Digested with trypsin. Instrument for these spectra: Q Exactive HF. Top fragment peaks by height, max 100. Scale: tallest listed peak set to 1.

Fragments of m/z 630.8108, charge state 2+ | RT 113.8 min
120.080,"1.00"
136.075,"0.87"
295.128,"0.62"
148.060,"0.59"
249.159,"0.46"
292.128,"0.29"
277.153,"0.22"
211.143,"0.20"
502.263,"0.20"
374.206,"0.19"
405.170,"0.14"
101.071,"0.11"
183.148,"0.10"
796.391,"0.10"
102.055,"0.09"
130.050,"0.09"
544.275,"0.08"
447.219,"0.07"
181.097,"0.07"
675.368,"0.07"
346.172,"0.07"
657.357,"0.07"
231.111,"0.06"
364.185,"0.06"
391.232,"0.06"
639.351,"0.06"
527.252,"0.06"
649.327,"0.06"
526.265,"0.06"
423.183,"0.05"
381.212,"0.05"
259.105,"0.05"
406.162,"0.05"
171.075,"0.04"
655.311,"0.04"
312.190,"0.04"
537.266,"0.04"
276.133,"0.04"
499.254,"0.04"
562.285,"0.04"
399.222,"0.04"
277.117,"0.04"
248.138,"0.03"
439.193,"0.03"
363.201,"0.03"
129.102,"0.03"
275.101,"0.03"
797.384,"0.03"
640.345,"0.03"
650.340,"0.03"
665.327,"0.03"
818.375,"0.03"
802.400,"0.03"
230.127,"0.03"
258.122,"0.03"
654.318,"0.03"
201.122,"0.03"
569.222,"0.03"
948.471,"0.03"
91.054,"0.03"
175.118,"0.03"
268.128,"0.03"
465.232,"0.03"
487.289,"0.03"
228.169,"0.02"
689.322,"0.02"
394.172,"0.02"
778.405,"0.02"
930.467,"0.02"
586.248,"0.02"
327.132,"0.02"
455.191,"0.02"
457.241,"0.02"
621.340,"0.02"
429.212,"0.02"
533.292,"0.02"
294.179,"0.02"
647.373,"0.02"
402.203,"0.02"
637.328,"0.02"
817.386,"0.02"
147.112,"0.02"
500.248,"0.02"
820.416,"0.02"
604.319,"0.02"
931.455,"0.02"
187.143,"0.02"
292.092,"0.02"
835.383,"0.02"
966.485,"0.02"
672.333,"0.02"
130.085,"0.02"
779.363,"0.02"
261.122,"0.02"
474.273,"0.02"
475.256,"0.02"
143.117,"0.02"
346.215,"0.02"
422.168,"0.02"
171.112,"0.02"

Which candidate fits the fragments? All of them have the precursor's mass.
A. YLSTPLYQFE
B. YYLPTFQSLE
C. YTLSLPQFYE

Choice A, YLSTPLYQFE. Matched b and y ions per candidate: 11 for A, 3 for B and 5 for C.

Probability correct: 0.99
What each peak is:
y1	148.060
y2	295.128
y3	423.183
y4	586.248
y6	796.391
b2	277.153
b3	364.185
b4	465.232
b5	562.285
b6	675.368
b8	966.485
y1-H2O	130.050
y2-H2O	277.117
y3-NH3	406.162
y4-NH3	569.222
y6-NH3	779.363
b3-H2O	346.172
b4-H2O	447.219
b5-H2O	544.275
b6-H2O	657.357
b7-H2O	820.416
b8-H2O	948.471
a2	249.159
a6	647.373
internal PL-CO	183.148
internal LS	201.122
internal PL	211.143
internal QF-CO	248.138
internal QF	276.133
internal YQ	292.128
internal TPL-H2O	294.179
internal TPL	312.190
internal PLY	374.206
internal LSTP	399.222
internal YQF	439.193
internal TPLY	475.256
internal PLYQ	502.263
internal PLYQF	649.327
imm Q	101.071
imm E	102.055
imm F	120.080
imm Y	136.075